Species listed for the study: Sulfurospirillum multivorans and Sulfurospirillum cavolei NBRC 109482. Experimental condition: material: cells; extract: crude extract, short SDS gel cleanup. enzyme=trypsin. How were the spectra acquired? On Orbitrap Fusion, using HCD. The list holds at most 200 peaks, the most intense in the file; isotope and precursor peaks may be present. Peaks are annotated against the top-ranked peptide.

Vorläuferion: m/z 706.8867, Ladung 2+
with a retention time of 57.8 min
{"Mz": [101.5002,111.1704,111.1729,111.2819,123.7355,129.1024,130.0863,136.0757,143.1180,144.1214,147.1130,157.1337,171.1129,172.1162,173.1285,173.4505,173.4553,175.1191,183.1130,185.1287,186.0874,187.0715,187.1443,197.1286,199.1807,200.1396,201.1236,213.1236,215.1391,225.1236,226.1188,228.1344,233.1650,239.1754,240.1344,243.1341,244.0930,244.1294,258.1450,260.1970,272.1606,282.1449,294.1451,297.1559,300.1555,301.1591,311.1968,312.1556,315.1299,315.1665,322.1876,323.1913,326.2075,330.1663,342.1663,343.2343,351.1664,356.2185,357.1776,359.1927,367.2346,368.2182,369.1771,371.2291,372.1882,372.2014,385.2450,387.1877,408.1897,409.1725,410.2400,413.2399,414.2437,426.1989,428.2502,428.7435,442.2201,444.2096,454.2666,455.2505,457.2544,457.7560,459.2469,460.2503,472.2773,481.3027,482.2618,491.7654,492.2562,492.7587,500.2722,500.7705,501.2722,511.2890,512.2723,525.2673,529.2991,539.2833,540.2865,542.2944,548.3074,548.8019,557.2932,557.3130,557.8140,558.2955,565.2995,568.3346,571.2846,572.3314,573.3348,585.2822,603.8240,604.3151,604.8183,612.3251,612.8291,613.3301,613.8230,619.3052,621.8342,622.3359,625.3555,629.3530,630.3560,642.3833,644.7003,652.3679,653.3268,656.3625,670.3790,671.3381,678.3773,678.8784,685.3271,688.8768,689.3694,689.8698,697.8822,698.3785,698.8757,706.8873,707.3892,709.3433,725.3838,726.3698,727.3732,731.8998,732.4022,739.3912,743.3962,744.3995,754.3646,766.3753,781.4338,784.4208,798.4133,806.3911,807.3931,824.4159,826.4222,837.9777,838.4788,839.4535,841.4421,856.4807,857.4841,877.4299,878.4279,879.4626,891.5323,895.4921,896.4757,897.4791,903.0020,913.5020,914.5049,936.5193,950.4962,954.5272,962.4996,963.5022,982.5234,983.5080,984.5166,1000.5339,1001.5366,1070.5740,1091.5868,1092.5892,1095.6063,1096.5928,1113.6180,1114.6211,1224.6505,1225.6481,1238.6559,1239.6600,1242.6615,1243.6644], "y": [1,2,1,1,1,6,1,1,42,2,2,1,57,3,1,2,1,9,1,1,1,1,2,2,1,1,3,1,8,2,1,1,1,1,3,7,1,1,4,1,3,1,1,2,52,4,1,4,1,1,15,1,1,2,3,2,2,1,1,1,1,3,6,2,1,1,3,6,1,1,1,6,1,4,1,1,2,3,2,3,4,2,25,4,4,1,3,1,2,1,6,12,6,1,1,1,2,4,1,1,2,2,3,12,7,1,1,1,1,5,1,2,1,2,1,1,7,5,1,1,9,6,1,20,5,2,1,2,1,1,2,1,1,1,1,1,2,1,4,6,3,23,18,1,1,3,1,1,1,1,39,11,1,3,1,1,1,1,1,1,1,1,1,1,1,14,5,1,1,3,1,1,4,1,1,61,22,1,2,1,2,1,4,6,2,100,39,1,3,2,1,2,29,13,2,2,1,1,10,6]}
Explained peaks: 1000.5339 y9, 913.5020 y8, 171.1129 b2, 300.1555 b3, 143.1180 a2, 1001.5366 y9 13C, 743.3962 y6, 1113.6180 y10, 459.2469 y3, 706.8873 p^2+, 914.5049 y8 13C, 629.3530 y5, 707.3892 p^2+ 13C, 322.1876 y2, 856.4807 y7, 1114.6211 y10 13C, 500.7705 y9^2+, 557.3130 y10^2+, 744.3995 y6 13C, 1242.6615 y11, 175.1191 y1, 621.8342 y11^2+, 215.1391 int. LE-CO, 243.1341 int. LE, 612.8291 y11-H2O^2+, 557.8140 y10^2+ 13C, 983.5080 y9-NH3, 622.3359 y11^2+ 13C, 387.1877 int. ELSG, 698.3785 p-NH3^2+, 500.2722 b5, 501.2722 y9^2+ 13C, 1243.6644 y11 13C, 413.2399 b4, 613.3301 y11-H2O^2+ 13C, 572.3314 y4, 630.3560 y5 13C, 857.4841 y7 13C, 982.5234 y9-H2O, 301.1591 b3 13C, 457.2544 y8^2+, 697.8822 p-H2O^2+, 258.1450 int. LSG, 312.1556 int. ELS-H2O, 539.2833 b6-H2O, 472.2773 a5, 896.4757 y8-NH3, 460.2503 y3 13C, 1091.5868 b11, 201.1236 int. LS, 726.3698 y6-NH3, 557.2932 b6, 385.2450 a4, 272.1606 a3, 172.1162 b2 13C, 482.2618 b5-H2O, 698.8757 p-NH3^2+ 13C, 240.1344 int. LSG-H2O, 670.3790 b7, 652.3679 b7-H2O, 1224.6505 y11-H2O, 642.3833 a7, 984.5166 y9-NH3 13C, 442.2201 y3-NH3, 457.7560 y8^2+ 13C, 1092.5892 b11 13C, 1096.5928 y10-NH3, 225.1236 int. LE-H2O, 144.1214 a2 13C, 529.2991 a6, 330.1663 int. ELS, 371.2291 int. LSGL, 548.8019 y10-NH3^2+, 492.2562 y9-NH3^2+, 548.3074 y10-H2O^2+, 1225.6481 y11-H2O 13C, 1095.6063 y10-H2O, 1238.6559 b12, 491.7654 y9-H2O^2+, 173.1285 int. LS-CO, 228.1344 int. LN, 678.3773 y12^2+, 897.4791 y8-NH3 13C, 323.1913 y2 13C, 282.1449 b3-H2O, 428.7435 y7^2+, 841.4421 b9, 372.2014 y6^2+, 824.4159 b9-NH3, 372.1882 int. SGLN, 784.4208 b8, 727.3732 y6-NH3 13C, 839.4535 y7-NH3, 612.3251 y5-NH3, 954.5272 b10, 1239.6600 b12 13C, 558.2955 b6 13C, 414.2437 b4 13C, 936.5193 b10-H2O, 200.1396 int. LN-CO, 540.2865 b6-H2O 13C, 678.8784 y12^2+ 13C, 183.1130 int. LS-H2O, 492.7587 y9-NH3^2+ 13C, 573.3348 y4 13C, 356.2185 int. LEL
Ranking: {"GLELSGLNGIHFR": "99%"}
Intensity explained: 87%; Backbone bonds with an ion: 12 of 12; From protein: 2,3,4,5-tetrahydropyridine-2,6-dicarboxylate N-succinyltransferase (dapD, A0AA86E3B5); Precursor neutral mass: 1411.759 Da